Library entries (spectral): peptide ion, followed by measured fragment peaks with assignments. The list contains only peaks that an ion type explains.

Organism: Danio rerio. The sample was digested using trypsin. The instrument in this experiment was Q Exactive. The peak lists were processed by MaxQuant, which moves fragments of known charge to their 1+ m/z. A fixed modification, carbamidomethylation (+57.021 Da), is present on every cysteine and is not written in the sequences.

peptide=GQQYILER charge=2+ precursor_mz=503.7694
101.07 [32] = immonium Q
136.08 [17] = immonium Y
158.09 [10] = a2
168.08 [4] = b2-H2O
169.06 [62] = b2-NH3
175.12 [51] = y1
186.09 [69] = b2
225.12 [22] = LE-H2O internal
243.13 [5] = LE internal
287.13 [6] = y2-NH3
292.13 [10] = QY internal
297.12 [23] = b3-NH3
304.16 [21] = y2
314.15 [19] = b3
390.24 [4] = YIL internal
400.22 [12] = y3-NH3
405.21 [6] = QYI internal
417.24 [65] = y3
530.33 [51] = y4
693.39 [97] = y5
803.44 [48] = y6-H2O
804.42 [23] = y6-NH3
821.45 [100] = y6
Confidence: near certain, 99%

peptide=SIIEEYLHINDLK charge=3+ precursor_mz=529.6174
102.06 [2] = immonium E
110.07 [6] = immonium H
129.10 [12] = y1-H2O
130.09 [7] = y1-NH3
136.08 [7] = immonium Y
147.11 [14] = y1
173.13 [100] = a2
201.12 [16] = b2
215.14 [12] = IE-CO internal
223.16 [1] = LH-CO internal
231.10 [2] = EE-CO internal
242.19 [2] = y2-H2O
243.13 [13] = IE internal
251.15 [2] = LH internal
259.09 [5] = EE internal
260.20 [23] = y2
343.16 [1] = IND internal
372.18 [6] = IEE internal
422.16 [2] = EEY internal
480.22 [4] = HIND internal
489.27 [7] = y4
543.26 [1] = EYLH internal
602.35 [6] = y5
739.41 [15] = y6
852.49 [5] = y7
1015.56 [3] = y8
1126.58 [2] = y9-H2O
1144.59 [11] = y9
1255.62 [5] = y10-H2O
1273.64 [10] = y10
1386.72 [14] = y11
Confidence: near certain, 99%

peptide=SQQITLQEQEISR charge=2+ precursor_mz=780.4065
101.07 [39] = immonium Q
175.12 [17] = y1
188.10 [5] = a2
198.09 [6] = b2-H2O
199.07 [7] = b2-NH3
214.15 [8] = QI-CO internal
215.14 [11] = IT internal
216.10 [44] = b2
225.12 [3] = EI-H2O internal
242.15 [7] = QI internal
243.13 [6] = EI internal
257.12 [4] = QQ internal
262.15 [12] = y2
327.13 [8] = b3-NH3
344.16 [54] = b3
375.23 [6] = y3
440.21 [3] = b4-NH3
457.24 [8] = b4
504.27 [4] = y4
632.34 [8] = y5
761.37 [19] = y6
771.39 [3] = prec-H2O^2
872.41 [5] = y7-NH3
889.43 [48] = y7
1002.52 [34] = y8
1086.53 [3] = y9-NH3
1103.56 [100] = y9
1216.64 [21] = y10
1326.69 [12] = y11-H2O
1327.67 [11] = y11-NH3
1344.69 [18] = y11
Confidence: near certain, 99%

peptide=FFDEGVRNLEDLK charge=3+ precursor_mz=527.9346
102.06 [3] = immonium E
120.08 [100] = immonium F
129.10 [23] = y1-H2O
130.09 [10] = y1-NH3
147.11 [17] = y1
201.12 [5] = DL-CO internal
215.14 [2] = LE-CO internal
229.12 [4] = DL internal
242.19 [4] = y2-H2O
243.13 [1] = LE internal
245.08 [2] = DE internal
260.20 [22] = y2
267.15 [18] = a2
295.14 [2] = b2
358.16 [4] = LED internal
1043.58 [4] = y9
1172.63 [8] = y10
1287.65 [17] = y11
1434.72 [17] = y12
Confidence: near certain, 99%

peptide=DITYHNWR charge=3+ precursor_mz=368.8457
110.07 [27] = immonium H
136.08 [48] = immonium Y
158.09 [2] = y1-NH3
159.09 [4] = immonium W
175.12 [12] = y1
201.12 [81] = a2
229.12 [4] = b2
252.11 [6] = HN internal
301.13 [5] = YH internal
312.16 [2] = b3-H2O
361.20 [8] = y2
402.18 [2] = TYH internal
429.70 [2] = y6-H2O^2
458.21 [3] = y3-NH3
475.24 [27] = y3
612.30 [100] = y4
775.36 [17] = y5
876.41 [18] = y6
Confidence: near certain, 99%